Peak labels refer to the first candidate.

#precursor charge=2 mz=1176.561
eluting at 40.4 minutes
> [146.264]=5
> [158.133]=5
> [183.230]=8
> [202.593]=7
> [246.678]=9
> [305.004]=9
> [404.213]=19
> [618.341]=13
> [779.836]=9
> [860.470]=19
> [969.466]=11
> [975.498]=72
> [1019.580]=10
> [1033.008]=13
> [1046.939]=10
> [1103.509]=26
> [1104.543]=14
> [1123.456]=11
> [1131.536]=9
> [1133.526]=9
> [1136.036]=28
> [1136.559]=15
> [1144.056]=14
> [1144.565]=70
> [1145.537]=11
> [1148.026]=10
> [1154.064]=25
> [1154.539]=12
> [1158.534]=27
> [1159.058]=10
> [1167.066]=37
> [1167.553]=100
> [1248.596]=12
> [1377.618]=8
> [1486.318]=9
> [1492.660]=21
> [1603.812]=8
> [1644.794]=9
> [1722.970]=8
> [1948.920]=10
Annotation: y4 at 404.213; y6 +TI at 618.341; y8 +EI at 860.470; y10 +ED at 1104.543; y19^2 at 1033.008; b9 at 975.498; b12 +SAD at 1248.596; b13 +E at 1377.618; b14 +D at 1492.660; b18 at 1948.920; b21^2 +GAE at 1103.509; p-18^2 at 1167.553
Plausible peptides:
1. ASEDGRVLFSADEDEITIGAEK [good]
PTMs: none; Molecular formula: C99H158N26O40; Calculated monoisotopic mass: 2351.1129 Da; Intensity explained: 45%; Cleavages seen: 8 of 21; Residues the ladder does not order: A1-E3, D4-F9, S10-D12, E15-I16, T17-I18, G19-E21

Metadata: Conditions of this sample: run type: standard. Which fragmentation method? HCD. These are synthetic peptides, not a digest.